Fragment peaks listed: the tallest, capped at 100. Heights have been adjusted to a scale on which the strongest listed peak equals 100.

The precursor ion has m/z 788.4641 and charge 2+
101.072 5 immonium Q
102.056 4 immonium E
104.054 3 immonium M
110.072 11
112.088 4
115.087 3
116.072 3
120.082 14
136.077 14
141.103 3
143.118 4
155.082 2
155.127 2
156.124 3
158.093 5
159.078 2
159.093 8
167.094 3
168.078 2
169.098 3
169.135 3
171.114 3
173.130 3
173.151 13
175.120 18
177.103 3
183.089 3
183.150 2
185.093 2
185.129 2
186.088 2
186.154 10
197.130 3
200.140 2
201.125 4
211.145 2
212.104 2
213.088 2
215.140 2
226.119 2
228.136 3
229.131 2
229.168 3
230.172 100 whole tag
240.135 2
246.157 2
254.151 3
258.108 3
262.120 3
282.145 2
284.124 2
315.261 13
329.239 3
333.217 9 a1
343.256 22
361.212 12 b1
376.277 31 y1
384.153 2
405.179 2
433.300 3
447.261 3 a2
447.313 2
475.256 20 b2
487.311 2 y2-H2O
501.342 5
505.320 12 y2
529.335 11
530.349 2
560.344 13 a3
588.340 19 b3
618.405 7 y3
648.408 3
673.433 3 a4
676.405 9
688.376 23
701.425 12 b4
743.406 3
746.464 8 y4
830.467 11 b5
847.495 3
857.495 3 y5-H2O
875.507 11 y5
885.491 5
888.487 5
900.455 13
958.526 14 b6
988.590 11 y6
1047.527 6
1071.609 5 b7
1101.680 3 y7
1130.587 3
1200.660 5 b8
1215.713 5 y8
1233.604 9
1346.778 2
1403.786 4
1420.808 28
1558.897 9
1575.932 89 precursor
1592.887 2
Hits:
- [TMT6plex]-MNIIEQIEK[TMT6plex], 0.99
Mods: a TMT 6/10/11-plex tag on the N-terminus and a TMT 6/10/11-plex tag on K9 | Formula: C64[13C]8H124N14[15N]2O20S | Calculated mass: 1574.9108 Da | Precursor error: +1.8 ppm | Explained intensity: 52% | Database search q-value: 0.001

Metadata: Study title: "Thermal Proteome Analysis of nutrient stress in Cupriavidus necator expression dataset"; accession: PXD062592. Organism: Cupriavidus necator H16. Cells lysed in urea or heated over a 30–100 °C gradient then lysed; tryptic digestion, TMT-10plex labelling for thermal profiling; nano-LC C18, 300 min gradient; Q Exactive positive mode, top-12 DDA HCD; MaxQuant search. Recorded for this sample: strain: H16; material: cells. Protease used: trypsin. Run on Q Exactive. Peaks come from MaxQuant's processed lists, in which most multiply charged fragments are given as 1+.